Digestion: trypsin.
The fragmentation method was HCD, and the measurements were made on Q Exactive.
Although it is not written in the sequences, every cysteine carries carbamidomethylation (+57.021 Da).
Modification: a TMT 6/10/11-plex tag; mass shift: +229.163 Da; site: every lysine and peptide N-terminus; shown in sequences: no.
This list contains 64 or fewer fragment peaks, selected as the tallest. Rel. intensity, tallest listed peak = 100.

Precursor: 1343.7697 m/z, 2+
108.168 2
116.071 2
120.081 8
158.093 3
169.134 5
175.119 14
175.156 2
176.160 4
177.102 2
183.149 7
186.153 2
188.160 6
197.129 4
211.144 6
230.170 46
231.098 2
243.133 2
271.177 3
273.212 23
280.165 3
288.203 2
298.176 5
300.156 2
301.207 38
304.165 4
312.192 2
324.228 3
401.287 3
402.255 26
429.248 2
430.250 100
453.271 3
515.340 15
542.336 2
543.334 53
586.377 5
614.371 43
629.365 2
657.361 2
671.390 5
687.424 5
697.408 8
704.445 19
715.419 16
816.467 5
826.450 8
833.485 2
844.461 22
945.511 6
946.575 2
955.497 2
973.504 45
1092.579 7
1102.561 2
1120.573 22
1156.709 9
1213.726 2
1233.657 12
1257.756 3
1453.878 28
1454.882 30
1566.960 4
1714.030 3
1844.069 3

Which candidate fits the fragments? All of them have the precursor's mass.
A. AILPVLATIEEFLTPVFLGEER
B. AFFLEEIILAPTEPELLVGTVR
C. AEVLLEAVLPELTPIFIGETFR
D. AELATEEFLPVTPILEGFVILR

Pick D, AELATEEFLPVTPILEGFVILR.

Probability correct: 0.99
Marked peaks:
Imm-F: 120.081
y1-NH3: 158.093
PV-CO internal: 169.134
y1: 175.119
LP-CO internal: 183.149
PV internal: 197.129
LP internal: 211.144
whole tag: 230.170
TE internal: 231.098
EL internal: 243.133
y2-NH3: 271.177
a1: 273.212
PVT-H2O internal: 280.165
y2: 288.203
PVT internal: 298.176
LEG internal: 300.156
b1: 301.207
GFV internal: 304.165
TPI internal: 312.192
PIL internal: 324.228
y3: 401.287
a2: 402.255
b2: 430.250
PILE internal: 453.271
a3: 515.340
b3: 543.334
a4: 586.377
b4: 614.371
PILEGF internal: 657.361
y6-NH3: 687.424
b5-H2O: 697.408
y6: 704.445
b5: 715.419
y7-NH3: 816.467
b6-H2O: 826.450
y7: 833.485
b6: 844.461
a7: 945.511
y8: 946.575
b7-H2O: 955.497
b7: 973.504
a8: 1092.579
b8-H2O: 1102.561
b8: 1120.573
y10: 1156.709
b9: 1233.657
y11: 1257.756
y13: 1453.878
y13 M+1: 1454.882
y14: 1566.960
y15: 1714.030